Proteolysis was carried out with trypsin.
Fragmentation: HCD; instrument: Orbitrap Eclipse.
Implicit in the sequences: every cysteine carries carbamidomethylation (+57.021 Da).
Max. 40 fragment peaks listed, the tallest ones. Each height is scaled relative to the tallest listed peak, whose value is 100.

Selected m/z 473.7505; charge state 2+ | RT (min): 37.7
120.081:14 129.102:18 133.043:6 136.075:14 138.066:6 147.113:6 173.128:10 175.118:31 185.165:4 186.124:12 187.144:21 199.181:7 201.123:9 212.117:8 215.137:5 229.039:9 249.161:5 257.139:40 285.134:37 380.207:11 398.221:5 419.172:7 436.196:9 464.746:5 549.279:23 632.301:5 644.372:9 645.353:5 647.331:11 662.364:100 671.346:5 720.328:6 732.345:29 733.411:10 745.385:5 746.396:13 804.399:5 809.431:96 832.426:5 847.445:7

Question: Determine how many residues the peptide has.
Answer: Its length is 7 residues.

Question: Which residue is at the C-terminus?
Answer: Arginine, written R.

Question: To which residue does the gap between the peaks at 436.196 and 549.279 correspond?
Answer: Delta = 113.083; match: leucine or isoleucine (L/I) (residue mass 113.084).

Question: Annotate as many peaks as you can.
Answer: y5 (662.364), y6 (809.431), a2 (257.139), b2 (285.134), y1 (175.118), y4 (549.279), imm(F) (120.081), b3-18 (380.207), y3 (436.196), y3-17 (419.172), imm(C(cam)) (133.043), p-18^2+ (464.746), b3 (398.221)

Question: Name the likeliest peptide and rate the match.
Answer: HFLICTR
P(correct): 99%
Next best: none in contention